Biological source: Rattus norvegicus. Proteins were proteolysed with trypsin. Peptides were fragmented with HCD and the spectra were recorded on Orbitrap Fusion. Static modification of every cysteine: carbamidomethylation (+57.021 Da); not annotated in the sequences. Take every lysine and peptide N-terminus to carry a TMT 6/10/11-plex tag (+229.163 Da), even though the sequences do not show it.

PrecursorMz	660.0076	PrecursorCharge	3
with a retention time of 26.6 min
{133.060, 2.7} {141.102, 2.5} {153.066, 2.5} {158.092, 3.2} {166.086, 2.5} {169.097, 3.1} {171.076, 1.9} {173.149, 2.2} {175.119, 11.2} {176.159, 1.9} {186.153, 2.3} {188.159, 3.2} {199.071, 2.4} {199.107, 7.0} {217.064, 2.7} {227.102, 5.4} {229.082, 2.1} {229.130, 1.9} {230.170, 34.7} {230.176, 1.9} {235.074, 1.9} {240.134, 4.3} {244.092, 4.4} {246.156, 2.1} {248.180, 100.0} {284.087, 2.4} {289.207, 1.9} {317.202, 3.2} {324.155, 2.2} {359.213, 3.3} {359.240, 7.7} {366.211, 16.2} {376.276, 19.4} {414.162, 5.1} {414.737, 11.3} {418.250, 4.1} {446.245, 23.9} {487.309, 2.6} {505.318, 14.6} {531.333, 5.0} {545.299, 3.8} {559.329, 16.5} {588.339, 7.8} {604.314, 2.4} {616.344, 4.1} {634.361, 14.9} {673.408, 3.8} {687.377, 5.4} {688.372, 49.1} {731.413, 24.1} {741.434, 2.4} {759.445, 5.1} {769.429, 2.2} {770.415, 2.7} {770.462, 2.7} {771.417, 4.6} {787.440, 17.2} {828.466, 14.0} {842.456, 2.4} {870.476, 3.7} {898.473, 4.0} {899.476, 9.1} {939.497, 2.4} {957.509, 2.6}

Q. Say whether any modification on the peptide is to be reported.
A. Yes. To be listed: oxidation on M6.

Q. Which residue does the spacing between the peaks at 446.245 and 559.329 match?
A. Gap 113.084: leucine or isoleucine (L/I), residue mass 113.084.

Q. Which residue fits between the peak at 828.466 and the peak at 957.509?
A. Measured gap 129.043 versus residue mass 129.043: a match to glutamate (E).

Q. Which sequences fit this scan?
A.
  SEIEVM(ox)SEPPEEK: 99%

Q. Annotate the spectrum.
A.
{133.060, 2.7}[?] {141.102, 2.5}[?] {153.066, 2.5}[?] {158.092, 3.2}[?] {166.086, 2.5}[?] {169.097, 3.1}[?] {171.076, 1.9}[?] {173.149, 2.2}[?] {175.119, 11.2}[?] {176.159, 1.9}[?] {186.153, 2.3}[?] {188.159, 3.2}[?] {199.071, 2.4}[?] {199.107, 7.0}[internal-EP-CO] {217.064, 2.7}[internal-M(ox)S-H2O] {227.102, 5.4}[internal-EP] {229.082, 2.1}[?] {229.130, 1.9}[?] {230.170, 34.7}[cleaved tag] {230.176, 1.9}[?] {235.074, 1.9}[internal-M(ox)S] {240.134, 4.3}[?] {244.092, 4.4}[?] {246.156, 2.1}[?] {248.180, 100.0}[?] {284.087, 2.4}[?] {289.207, 1.9}[a1] {317.202, 3.2}[b1] {324.155, 2.2}[internal-EPP] {359.213, 3.3}[?] {359.240, 7.7}[?] {366.211, 16.2}[y4++] {376.276, 19.4}[y1] {414.162, 5.1}[?] {414.737, 11.3}[y5++] {418.250, 4.1}[a2] {446.245, 23.9}[b2] {487.309, 2.6}[y2-H2O] {505.318, 14.6}[y2] {531.333, 5.0}[a3] {545.299, 3.8}[?] {559.329, 16.5}[b3] {588.339, 7.8}[?] {604.314, 2.4}[?] {616.344, 4.1}[y3-H2O] {634.361, 14.9}[y3] {673.408, 3.8}[?] {687.377, 5.4}[?] {688.372, 49.1}[b4] {731.413, 24.1}[y4] {741.434, 2.4}[?] {759.445, 5.1}[a5] {769.429, 2.2}[b5-H2O] {770.415, 2.7}[?] {770.462, 2.7}[?] {771.417, 4.6}[?] {787.440, 17.2}[b5] {828.466, 14.0}[y5] {842.456, 2.4}[?] {870.476, 3.7}[b6-CH4SO] {898.473, 4.0}[?] {899.476, 9.1}[?] {939.497, 2.4}[y6-H2O] {957.509, 2.6}[y6]

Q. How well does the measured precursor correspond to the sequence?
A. Compared with the calculated m/z (660.0079), the error amounts to -0.4 ppm.

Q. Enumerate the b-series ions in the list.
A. b1, b2, b3, b4 and b5.

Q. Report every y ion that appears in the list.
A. y1, y2, y3, y4, y5 and y6.

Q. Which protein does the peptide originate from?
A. SLIT-ROBO Rho GTPase-activating protein 2 (Srgap2, D4A208), residues 799 to 811; number of other genes with the same peptide: 1.